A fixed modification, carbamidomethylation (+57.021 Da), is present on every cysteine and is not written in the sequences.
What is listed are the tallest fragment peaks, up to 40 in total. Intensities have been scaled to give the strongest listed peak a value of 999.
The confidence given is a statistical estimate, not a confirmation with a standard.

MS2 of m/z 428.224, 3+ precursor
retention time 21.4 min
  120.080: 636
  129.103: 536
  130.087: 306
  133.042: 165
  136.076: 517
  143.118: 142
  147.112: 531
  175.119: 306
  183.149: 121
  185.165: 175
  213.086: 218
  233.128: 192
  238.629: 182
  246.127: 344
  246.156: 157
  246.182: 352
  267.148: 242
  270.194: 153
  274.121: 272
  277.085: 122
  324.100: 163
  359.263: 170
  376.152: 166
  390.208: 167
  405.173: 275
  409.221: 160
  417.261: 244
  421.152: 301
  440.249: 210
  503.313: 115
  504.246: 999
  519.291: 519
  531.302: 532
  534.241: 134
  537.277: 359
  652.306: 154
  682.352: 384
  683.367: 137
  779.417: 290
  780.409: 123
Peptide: KM(ox)EVPYCIVK
Conf.: near certain
Competing matches: nothing close
PTMs: oxidation on M2
Monoisotopic mass: 1281.6461 Da
Intensity explained: 60%
Cleavages seen: 7 of 9
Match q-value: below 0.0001
Precursor neutral mass: 1281.650 Da
Peak identities: y1 = 147.112, y2 = 246.182, y3 = 359.263, y4 = 519.291, y5 = 682.352, y6 = 779.417, y6^2 = 390.208, b3 = 405.173, b4 = 504.246, y1-H2O = 129.103, y1-NH3 = 130.087, b4-CH4SO = 440.249, internal CI-CO = 246.127, internal CI = 274.121, internal M(ox)E = 277.085, internal YC = 324.100, internal M(ox)EV = 376.152, internal PYC = 421.152, imm(C(cam)) = 133.042, imm(Y) = 136.076

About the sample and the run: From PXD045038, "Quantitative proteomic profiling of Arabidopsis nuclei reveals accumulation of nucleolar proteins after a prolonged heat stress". The sample under study is from Arabidopsis thaliana. Experimental condition: strain: Col-0; material: seedling nuclei; time: 15-day-old seedlings; medium: MS medium with 1% sucrose; extract: nuclear protein extract. Proteolytic enzyme: trypsin. Mass spectrometer used: Q Exactive Plus.